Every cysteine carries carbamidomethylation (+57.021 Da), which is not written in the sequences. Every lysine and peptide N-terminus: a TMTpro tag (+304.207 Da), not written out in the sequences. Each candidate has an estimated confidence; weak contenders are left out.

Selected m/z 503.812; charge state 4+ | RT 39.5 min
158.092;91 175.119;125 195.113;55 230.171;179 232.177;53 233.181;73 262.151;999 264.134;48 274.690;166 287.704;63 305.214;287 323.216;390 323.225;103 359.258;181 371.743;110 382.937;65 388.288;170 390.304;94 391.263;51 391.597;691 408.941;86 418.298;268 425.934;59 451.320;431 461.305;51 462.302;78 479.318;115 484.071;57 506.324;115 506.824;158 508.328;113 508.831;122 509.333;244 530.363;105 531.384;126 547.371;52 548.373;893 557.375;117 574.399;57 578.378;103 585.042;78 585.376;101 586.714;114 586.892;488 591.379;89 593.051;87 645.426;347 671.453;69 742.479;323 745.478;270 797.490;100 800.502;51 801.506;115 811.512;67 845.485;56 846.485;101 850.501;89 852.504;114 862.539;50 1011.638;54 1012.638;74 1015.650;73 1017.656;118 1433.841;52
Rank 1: LRPKS(ph)PPPK
ID confidence: 0.99
Chemical formula: C71[13C]21H158N17[15N]6O23P | Theoretical neutral mass: 2011.2165 Da | Bonds covered: 7 of 8 | Source protein: N(6)-adenosine-methyltransferase non-catalytic subunit METTL14 (Mettl14, Q3UIK4) | Location: 395-403 | Measured neutral mass: 2011.219 Da | Residues the ladder does not order: K4-S5
Explained peaks:
158.092;91(unassigned) 175.119;125(unassigned) 195.113;55(unassigned) 230.171;179(unassigned) 232.177;53(unassigned) 233.181;73(unassigned) 262.151;999(unassigned) 264.134;48(unassigned) 274.690;166(y2²⁺) 287.704;63(b2²⁺) 305.214;287(cleaved tag) 323.216;390(y3²⁺) 323.225;103(unassigned) 359.258;181(unassigned) 371.743;110(y4²⁺) 382.937;65(unassigned) 388.288;170(unassigned) 390.304;94(a1) 391.263;51(unassigned) 391.597;691(unassigned) 408.941;86(unassigned) 418.298;268(b1) 425.934;59(unassigned) 451.320;431(y1) 461.305;51(unassigned) 462.302;78(unassigned) 479.318;115(parent-H3PO4⁴⁺) 484.071;57(unassigned) 506.324;115(unassigned) 506.824;158(unassigned) 508.328;113(unassigned) 508.831;122(unassigned) 509.333;244(unassigned) 530.363;105(y2-H2O) 531.384;126(unassigned) 547.371;52(unassigned) 548.373;893(y2) 557.375;117(b2-NH3) 574.399;57(b2) 578.378;103(unassigned) 585.042;78(unassigned) 585.376;101(unassigned) 586.714;114(unassigned) 586.892;488(b5-H3PO4²⁺) 591.379;89(unassigned) 593.051;87(unassigned) 645.426;347(y3) 671.453;69(b3) 742.479;323(y4) 745.478;270(unassigned) 797.490;100(unassigned) 800.502;51(unassigned) 801.506;115(unassigned) 811.512;67(unassigned) 845.485;56(unassigned) 846.485;101(unassigned) 850.501;89(unassigned) 852.504;114(unassigned) 862.539;50(unassigned) 1011.638;54(unassigned) 1012.638;74(unassigned) 1015.650;73(unassigned) 1017.656;118(unassigned) 1433.841;52(unassigned)

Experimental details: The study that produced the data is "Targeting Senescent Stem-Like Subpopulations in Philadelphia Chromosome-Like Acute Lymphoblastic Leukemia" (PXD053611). Derived from Mus musculus. The study looks for mechanisms of therapeutic escape in CRLF2-rearranged Ph-like acute lymphoblastic leukemia patient-derived xenografts treated in vivo with the JAK inhibitor ruxolitinib. Leukemia cells harvested at five treatment timepoints from two xenograft models were combined in one TMT16 phosphoproteomics pool. The pool was fractionated, and each run is one fraction. Sample conditions: run type: fraction series; material: leukemia cells from xenograft; health: CRLF2-rearranged Ph-like B-cell acute lymphoblastic leukemia; treatment: ruxolitinib in vivo; extract: TiO2 phosphopeptide enrichment; mixed channels: ruxolitinib 0, 3, 7, 28, 56 days in two xenograft models; fraction: 4. Digestion protease: trypsin. Note that the data were acquired on Q Exactive HF with HCD fragmentation.